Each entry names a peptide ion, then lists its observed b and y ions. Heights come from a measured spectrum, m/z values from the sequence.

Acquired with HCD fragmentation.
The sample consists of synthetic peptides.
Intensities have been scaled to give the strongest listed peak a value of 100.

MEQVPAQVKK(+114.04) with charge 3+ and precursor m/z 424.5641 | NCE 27
> [392.737, 100%] "y6^2+"
> [784.468, 91%] "y6"
> [389.149, 71%] "b3"
> [261.090, 53%] "b2"
> [488.217, 44%] "b4"
> [389.251, 26%] "y2"
> [488.319, 22%] "y3"
> [687.415, 22%] "y5"
> [261.156, 15%] "y1"
> [616.378, 15%] "y4"
> [442.272, 14%] "y7^2+"
> [585.270, 10%] "b5"
> [656.307, 6%] "b6"
> [883.536, 3%] "y7"
> [308.692, 1%] "y4^2+"
> [570.822, 1%] "y9^2+"

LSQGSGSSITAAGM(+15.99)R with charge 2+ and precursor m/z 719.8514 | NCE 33
> [622.298, 100%] "y6"
> [1110.521, 88%] "y12"
> [966.467, 58%] "y10"
> [822.414, 45%] "y8"
> [521.250, 41%] "y5"
> [379.176, 39%] "y3"
> [450.213, 37%] "y4"
> [1053.499, 36%] "y11"
> [735.382, 31%] "y7"
> [909.446, 27%] "y9"
> [989.490, 24%] "b11"
> [619.793, 18%] "y13^2+"
> [386.203, 17%] "b4"
> [201.123, 15%] "b2"
> [175.119, 10%] "y1"
> [663.309, 10%] "y14^2+"
> [455.227, 6%] "y9^2+"
> [1238.579, 5%] "y13"
> [322.154, 4%] "y2"
> [368.195, 4%] "y7^2+"
> [473.235, 4%] "b5"
> [1325.611, 4%] "y14"
> [329.182, 3%] "b3"
> [704.321, 3%] "b8"
> [530.257, 2%] "b6"
> [555.764, 2%] "y12^2+"
> [617.289, 2%] "b7"
> [817.405, 2%] "b9"

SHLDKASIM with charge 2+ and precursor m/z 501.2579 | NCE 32
> [225.098, 100%] "b2"
> [777.417, 31%] "y7"
> [150.058, 25%] "y1"
> [457.742, 24%] "y8^2+"
> [338.182, 21%] "b3"
> [739.373, 20%] "b7"
> [652.341, 15%] "b6"
> [664.333, 13%] "y6"
> [263.142, 11%] "y2"
> [453.209, 11%] "b4"
> [370.190, 10%] "b7^2+"
> [581.304, 10%] "b5"
> [426.732, 6%] "b8^2+"
> [549.307, 6%] "y5"
> [852.457, 6%] "b8"
> [326.674, 3%] "b6^2+"
> [421.212, 1%] "y4"

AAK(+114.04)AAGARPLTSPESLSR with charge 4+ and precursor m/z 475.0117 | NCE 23
> [344.685, 100%] "y6^2+"
> [605.339, 92%] "b12^2+"
> [462.267, 62%] "y4"
> [591.310, 24%] "y5"
> [688.362, 24%] "y6"
> [561.823, 22%] "b11^2+"
> [375.235, 13%] "y3"
> [262.151, 12%] "y2"
> [385.219, 12%] "b3"
> [718.386, 10%] "b14^2+"
> [511.299, 8%] "b10^2+"
> [456.257, 7%] "b4"
> [231.637, 6%] "y4^2+"
> [388.201, 6%] "y7^2+"
> [527.294, 6%] "b5"
> [685.873, 6%] "y13^2+"
> [655.352, 5%] "b7"
> [761.902, 4%] "b15^2+"
> [406.230, 3%] "b8^2+"
> [479.260, 3%] "b14^3+"
> [585.655, 3%] "y16^3+"
> [811.453, 3%] "b8"
> [143.081, 2%] "b2"
> [175.119, 2%] "y1"
> [188.121, 2%] "y3^2+"
> [584.315, 2%] "b6"
> [653.865, 2%] "b13^2+"
> [721.392, 2%] "y14^2+"
> [775.394, 2%] "y7"
> [264.150, 1%] "b5^2+"

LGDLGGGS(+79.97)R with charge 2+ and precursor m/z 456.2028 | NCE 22
> [513.182, 100%] "y5"
> [286.140, 91%] "b3"
> [798.314, 45%] "y8"
> [741.293, 29%] "y7"
> [171.113, 26%] "b2"
> [626.266, 23%] "y6"
> [399.224, 22%] "b4"
> [175.119, 3%] "y1"
> [313.637, 3%] "y6^2+"
> [371.150, 2%] "y7^2+"
> [399.139, 2%] "y3"
> [399.661, 2%] "y8^2+"

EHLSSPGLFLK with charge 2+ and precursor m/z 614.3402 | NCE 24
> [267.109, 100%] "b2"
> [961.572, 100%] "y9"
> [848.488, 96%] "y8"
> [380.193, 61%] "b3"
> [674.424, 41%] "y6"
> [549.819, 35%] "y10^2+"
> [761.456, 25%] "y7"
> [260.197, 11%] "y2"
> [147.113, 10%] "y1"
> [407.265, 10%] "y3"
> [467.225, 10%] "b4"
> [554.257, 9%] "b5"
> [968.484, 8%] "b9"
> [1081.568, 7%] "b10"
> [821.415, 6%] "b8"
> [484.745, 5%] "b9^2+"
> [520.349, 2%] "y4"
> [577.371, 1%] "y5"

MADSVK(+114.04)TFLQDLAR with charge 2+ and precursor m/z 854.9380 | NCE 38
> [963.526, 100%] "y8"
> [1205.664, 63%] "y9"
> [862.478, 46%] "y7"
> [359.240, 29%] "y3"
> [715.410, 26%] "y6"
> [602.326, 20%] "y5"
> [175.119, 19%] "y1"
> [318.112, 18%] "b3"
> [203.085, 16%] "b2"
> [405.144, 15%] "b4"
> [474.267, 14%] "y4"
> [1304.732, 9%] "y10"
> [603.336, 8%] "y9^2+"
> [1391.764, 8%] "y11"
> [246.156, 7%] "y2"
> [1506.791, 3%] "y12"
> [746.350, 2%] "b6"

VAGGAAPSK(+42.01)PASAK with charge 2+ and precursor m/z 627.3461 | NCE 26
> [827.462, 100%] "y8"
> [898.499, 25%] "y9"
> [427.230, 20%] "b6"
> [414.235, 16%] "y8^2+"
> [473.272, 15%] "y5"
> [1083.579, 14%] "y12"
> [356.193, 12%] "b5"
> [171.113, 8%] "b2"
> [449.753, 7%] "y9^2+"
> [969.536, 6%] "y10"
> [285.156, 4%] "b4"
> [542.293, 4%] "y12^2+"
> [1026.558, 4%] "y11"
> [228.134, 3%] "b3"
> [577.812, 3%] "y13^2+"
> [730.409, 3%] "y7"
> [781.420, 3%] "b9"
> [643.377, 2%] "y6"
> [1154.616, 2%] "y13"
> [218.150, 1%] "y2"
> [305.182, 1%] "y3"
> [611.315, 1%] "b8"